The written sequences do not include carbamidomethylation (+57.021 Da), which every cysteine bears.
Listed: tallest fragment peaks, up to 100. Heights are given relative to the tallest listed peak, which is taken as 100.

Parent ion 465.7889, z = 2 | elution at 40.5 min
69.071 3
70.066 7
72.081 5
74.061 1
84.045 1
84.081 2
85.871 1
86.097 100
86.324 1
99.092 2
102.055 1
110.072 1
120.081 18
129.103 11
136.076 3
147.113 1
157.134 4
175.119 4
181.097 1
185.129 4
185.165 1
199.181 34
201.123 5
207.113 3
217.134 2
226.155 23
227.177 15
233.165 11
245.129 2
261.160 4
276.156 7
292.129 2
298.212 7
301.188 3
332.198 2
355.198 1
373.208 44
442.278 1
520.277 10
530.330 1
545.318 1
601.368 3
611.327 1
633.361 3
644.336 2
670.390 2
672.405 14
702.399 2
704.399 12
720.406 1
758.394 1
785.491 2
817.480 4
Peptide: ILALFPKE
Est. probability: 99%
Runners-up: n/a
Monoisotopic mass: 929.5586 Da
Precursor error: +5.0 ppm
Matched intensity: 79%
Cleavages seen: 6 of 7
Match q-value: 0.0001
Peak labels: imm P (70.066) | imm E-18 (84.045) | imm K-17 (84.081) | imm L/I (86.097) | imm E (102.055) | imm F (120.081) | int. LA-28 (157.134) | int. LA (185.129) | a2 (199.181) | int. FP-28 (217.134) | int. PK (226.155) | b2 (227.177) | int. LF-28 (233.165) | int. FP (245.129) | int. LF (261.160) | y2 (276.156) | b3 (298.212) | int. ALF (332.198) | y3-18 (355.198) | y3 (373.208) | y4 (520.277) | y5 (633.361) | y6 (704.399) | y7 (817.480)

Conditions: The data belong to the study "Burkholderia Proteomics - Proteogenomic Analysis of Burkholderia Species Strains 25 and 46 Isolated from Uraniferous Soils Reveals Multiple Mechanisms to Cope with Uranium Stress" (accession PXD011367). Sample species: Burkholderia sp. H5.7(2011). The sample: strain: SRS-46; genome: SAMN08567954; material: cells; treatment: untreated (no uranium); dose: 0 µM uranium; time: 1 day; medium: 4 M medium with 0.04% yeast extract. The proteins underwent trypsin digestion. Spectrometer: Q Exactive.